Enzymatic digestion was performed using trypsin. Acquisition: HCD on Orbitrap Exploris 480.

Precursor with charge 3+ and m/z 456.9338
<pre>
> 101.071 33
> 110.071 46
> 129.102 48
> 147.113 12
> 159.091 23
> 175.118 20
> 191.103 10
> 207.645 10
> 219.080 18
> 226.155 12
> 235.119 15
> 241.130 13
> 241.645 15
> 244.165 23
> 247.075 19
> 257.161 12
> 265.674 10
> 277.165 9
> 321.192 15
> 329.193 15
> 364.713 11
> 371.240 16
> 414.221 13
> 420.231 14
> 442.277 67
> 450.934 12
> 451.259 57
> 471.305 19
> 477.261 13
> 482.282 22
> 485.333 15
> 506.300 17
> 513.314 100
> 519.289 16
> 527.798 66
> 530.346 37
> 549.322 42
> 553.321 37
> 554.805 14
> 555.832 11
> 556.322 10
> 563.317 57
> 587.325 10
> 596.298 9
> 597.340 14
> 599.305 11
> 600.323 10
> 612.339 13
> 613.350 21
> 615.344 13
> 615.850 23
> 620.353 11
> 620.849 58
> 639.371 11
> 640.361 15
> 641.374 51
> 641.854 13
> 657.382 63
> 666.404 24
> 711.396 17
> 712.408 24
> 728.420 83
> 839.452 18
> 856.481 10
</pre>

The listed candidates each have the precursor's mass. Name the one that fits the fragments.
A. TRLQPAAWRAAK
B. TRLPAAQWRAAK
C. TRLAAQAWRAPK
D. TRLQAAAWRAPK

Pick C, TRLAAQAWRAPK.

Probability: 99%
Matched peaks: y1 147.113, y2 244.165, y4 471.305, y5 657.382, y5++ 329.193, y6 728.420, y6++ 364.713, y7 856.481, y10++ 556.322, b3 371.240, b4 442.277, b5 513.314, b5++ 257.161, b6 641.374, b6++ 321.192, b7 712.408, b9++ 527.798, b10++ 563.317, y1-H2O 129.102, y2-H2O 226.155, y5-NH3 640.361, y6-NH3 711.396, y7-NH3 839.452, y7-NH3++ 420.231, b2-NH3 241.130, b9-NH3++ 519.289, b10-NH3++ 554.805, precursor-H2O+++ 450.934, precursor-NH3+++ 451.259, immonium Q 101.071, immonium W 159.091